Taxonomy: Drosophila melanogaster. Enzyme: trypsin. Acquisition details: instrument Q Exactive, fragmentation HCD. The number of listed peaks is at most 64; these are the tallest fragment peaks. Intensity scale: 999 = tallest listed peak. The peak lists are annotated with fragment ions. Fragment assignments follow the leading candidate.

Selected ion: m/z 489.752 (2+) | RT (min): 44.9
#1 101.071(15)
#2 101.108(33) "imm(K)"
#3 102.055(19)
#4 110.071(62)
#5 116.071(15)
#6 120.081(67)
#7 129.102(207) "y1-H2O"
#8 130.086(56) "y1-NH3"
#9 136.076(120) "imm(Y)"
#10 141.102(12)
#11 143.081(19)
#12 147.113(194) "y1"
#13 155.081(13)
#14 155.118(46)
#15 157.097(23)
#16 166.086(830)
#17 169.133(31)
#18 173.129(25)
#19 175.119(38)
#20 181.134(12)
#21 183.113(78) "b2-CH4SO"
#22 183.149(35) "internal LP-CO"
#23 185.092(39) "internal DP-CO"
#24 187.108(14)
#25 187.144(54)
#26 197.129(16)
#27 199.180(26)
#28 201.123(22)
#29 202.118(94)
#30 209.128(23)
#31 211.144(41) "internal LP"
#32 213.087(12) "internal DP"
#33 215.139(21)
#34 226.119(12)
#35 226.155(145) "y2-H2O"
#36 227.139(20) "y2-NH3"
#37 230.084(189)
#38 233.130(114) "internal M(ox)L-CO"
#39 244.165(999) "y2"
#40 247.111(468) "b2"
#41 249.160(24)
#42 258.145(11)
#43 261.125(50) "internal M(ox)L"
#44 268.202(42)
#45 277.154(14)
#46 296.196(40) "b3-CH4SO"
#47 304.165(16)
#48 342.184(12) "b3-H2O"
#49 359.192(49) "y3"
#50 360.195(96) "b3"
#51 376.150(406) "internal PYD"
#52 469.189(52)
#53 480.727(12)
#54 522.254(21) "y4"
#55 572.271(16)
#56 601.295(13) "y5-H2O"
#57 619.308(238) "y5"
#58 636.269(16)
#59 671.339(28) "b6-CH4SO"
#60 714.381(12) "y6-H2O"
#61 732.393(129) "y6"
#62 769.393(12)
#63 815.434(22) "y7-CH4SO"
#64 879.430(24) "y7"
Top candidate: VM(ox)LPYDPK, very strong
Mods: oxidation on M2 | Elemental formula: C45H71N9O13S | Calculated mass: 977.4892 Da | Neutral mass: 977.489 Da